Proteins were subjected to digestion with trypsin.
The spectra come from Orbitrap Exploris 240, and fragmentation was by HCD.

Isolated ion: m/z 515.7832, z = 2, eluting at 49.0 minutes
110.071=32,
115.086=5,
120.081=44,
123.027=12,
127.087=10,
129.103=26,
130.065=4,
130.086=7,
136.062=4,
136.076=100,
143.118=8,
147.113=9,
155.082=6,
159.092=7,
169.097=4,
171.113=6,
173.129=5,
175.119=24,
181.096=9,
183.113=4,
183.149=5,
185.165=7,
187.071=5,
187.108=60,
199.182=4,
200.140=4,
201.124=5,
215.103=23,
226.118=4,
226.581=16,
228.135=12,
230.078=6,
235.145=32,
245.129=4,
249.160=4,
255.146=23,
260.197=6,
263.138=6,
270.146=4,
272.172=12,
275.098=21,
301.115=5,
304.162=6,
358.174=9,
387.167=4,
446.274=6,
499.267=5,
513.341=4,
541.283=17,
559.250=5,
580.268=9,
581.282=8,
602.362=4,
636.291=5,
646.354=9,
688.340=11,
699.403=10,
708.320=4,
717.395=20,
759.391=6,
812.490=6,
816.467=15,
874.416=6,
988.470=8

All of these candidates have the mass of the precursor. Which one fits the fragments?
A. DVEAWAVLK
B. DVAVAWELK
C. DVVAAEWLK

Answer C: DVVAAEWLK. In terms of matched b and y ions, the counts are 4 for A, 5 for B and 7 for C.

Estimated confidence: 99%
Peak assignments: 147.113 [y1], 260.197 [y2], 446.274 [y3], 646.354 [y5], 717.395 [y6], 816.467 [y7], 215.103 [b2], 129.103 [y1-H2O], 130.086 [y1-NH3], 187.108 [a2], 387.167 [int AEW], 159.092 [imm W]